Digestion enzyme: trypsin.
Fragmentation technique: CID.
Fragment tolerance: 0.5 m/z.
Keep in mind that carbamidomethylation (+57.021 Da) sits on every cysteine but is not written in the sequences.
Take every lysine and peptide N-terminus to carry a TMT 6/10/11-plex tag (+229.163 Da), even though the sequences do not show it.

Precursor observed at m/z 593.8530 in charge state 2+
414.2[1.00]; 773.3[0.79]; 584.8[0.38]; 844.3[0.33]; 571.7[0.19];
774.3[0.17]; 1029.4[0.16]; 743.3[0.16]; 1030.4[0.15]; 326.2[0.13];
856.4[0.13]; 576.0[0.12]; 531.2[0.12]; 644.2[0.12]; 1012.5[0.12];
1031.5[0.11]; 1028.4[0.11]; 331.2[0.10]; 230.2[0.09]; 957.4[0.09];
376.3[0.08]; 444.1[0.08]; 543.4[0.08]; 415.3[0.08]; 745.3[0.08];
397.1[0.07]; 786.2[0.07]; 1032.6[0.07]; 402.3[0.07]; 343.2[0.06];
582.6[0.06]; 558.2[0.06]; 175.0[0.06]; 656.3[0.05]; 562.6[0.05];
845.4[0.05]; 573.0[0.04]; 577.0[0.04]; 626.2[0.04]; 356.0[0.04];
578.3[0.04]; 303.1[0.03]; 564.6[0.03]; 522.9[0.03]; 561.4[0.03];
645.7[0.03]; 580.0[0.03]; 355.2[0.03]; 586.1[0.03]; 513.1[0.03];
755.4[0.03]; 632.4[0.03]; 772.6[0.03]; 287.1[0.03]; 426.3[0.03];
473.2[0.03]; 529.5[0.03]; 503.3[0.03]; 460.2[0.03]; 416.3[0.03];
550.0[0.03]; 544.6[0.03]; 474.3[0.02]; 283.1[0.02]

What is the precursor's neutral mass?
It comes to 1185.691 Da, via (m/z − 1.00728) × 2.

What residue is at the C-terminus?
Arginine, i.e. R.

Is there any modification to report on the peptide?
No, there is none to report.

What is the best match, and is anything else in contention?
  TLSLEAPAR: very strong, 99%

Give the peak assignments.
{"y1": 175.0, "a1": 303.1, "y3-17": 326.2, "b1": 331.2, "y3": 343.2, "y4-17": 397.1, "y4": 414.2, "y4 iso1": 415.3, "b2-18": 426.3, "b2": 444.1, "a3": 503.3, "b3-18": 513.1, "b3": 531.2, "y5": 543.4, "parent-18(2+)": 584.8, "b4-18": 626.2, "b4": 644.2, "y6": 656.3, "y7": 743.3, "a5": 745.3, "b5-18": 755.4, "b5": 773.3, "b5 iso1": 774.3, "b6": 844.3, "b6 iso1": 845.4, "y8": 856.4, "b8": 1012.5}

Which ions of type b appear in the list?
b1, b2, b3, b4, b5, b6 and b8.